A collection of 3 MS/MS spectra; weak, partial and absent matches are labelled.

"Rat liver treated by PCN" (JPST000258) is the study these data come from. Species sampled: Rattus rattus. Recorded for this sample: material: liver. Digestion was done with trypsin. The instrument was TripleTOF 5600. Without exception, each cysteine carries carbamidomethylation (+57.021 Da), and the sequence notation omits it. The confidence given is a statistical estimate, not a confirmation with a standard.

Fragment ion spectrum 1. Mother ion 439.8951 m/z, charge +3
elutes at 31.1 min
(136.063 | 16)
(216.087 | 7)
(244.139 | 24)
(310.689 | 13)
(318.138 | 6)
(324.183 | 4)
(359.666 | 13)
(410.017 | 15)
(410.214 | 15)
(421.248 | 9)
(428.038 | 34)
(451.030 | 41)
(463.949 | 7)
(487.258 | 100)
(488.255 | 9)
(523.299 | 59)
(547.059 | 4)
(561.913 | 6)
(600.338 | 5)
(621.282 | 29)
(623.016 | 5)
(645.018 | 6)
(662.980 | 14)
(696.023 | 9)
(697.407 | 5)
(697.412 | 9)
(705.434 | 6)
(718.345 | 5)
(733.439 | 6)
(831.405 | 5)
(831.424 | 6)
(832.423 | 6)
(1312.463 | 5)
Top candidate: SRPS[Phospho]LPLPQSR (0.80); else S[Phospho]RPSLPLPQSR (0.15)
The doubt is over which residue is modified.
What each peak is for the leading candidate: 244.139 (b2), 359.666 (b6++), 410.214 (b4-H3PO4), 487.258 (y4), 523.299 (b5-H3PO4), 600.338 (y5), 621.282 (b5), 697.407 (y6), 733.439 (b7-H3PO4), 831.405 (b7)

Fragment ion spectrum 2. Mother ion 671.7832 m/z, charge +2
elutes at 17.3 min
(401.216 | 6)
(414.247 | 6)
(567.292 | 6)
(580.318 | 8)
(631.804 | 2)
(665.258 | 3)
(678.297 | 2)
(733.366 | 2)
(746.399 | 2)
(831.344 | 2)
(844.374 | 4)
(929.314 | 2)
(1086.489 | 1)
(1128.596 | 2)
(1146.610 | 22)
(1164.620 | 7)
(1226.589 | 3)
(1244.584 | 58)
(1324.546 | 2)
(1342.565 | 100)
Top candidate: SAVRPS[Phospho]PS[Phospho]PER (0.90)
Elemental formula: C49H85N17O23P2
What each peak is: 401.216 (y3), 414.247 (b4), 567.292 (y5-H3PO4), 580.318 (b6-H3PO4), 665.258 (y5), 678.297 (b6), 831.344 (y7-H3PO4), 844.374 (b8-H3PO4), 929.314 (y7)

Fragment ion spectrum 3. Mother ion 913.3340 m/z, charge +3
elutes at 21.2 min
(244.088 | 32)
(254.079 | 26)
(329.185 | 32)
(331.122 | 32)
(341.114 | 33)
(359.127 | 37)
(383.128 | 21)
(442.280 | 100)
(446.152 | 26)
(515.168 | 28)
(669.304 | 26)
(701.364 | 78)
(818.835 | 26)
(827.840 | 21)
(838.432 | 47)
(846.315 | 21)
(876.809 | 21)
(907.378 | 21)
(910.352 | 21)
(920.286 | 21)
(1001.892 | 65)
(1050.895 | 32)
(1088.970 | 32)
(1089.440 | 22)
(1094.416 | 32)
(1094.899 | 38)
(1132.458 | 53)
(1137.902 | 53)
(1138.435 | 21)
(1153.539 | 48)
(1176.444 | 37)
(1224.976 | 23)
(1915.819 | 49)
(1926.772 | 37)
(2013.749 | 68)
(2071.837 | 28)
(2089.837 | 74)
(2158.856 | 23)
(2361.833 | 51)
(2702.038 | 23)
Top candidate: DSSSSSSSSSSDSDS[Phospho]DGEEHGSDIGPR (0.65); else DSSSSSSSSSSDS[Phospho]DSDGEEHGSDIGPR (0.20)
The doubt is over which residue is modified.
What each peak is for the leading candidate: 359.127 (b4-H2O), 442.280 (y4), 446.152 (b5-H2O), 669.304 (y13-H3PO4++), 701.364 (y7), 827.840 (y16-H3PO4++), 838.432 (y8), 876.809 (y16++), 1001.892 (y20-H3PO4++), 1050.895 (y20++), 1094.416 (y21++), 1132.458 (y23-H3PO4++), 1137.902 (y22++), 1153.539 (y11), 1224.976 (y24++), 2013.749 (y19), 2089.837 (y21-H3PO4), 2361.833 (y23)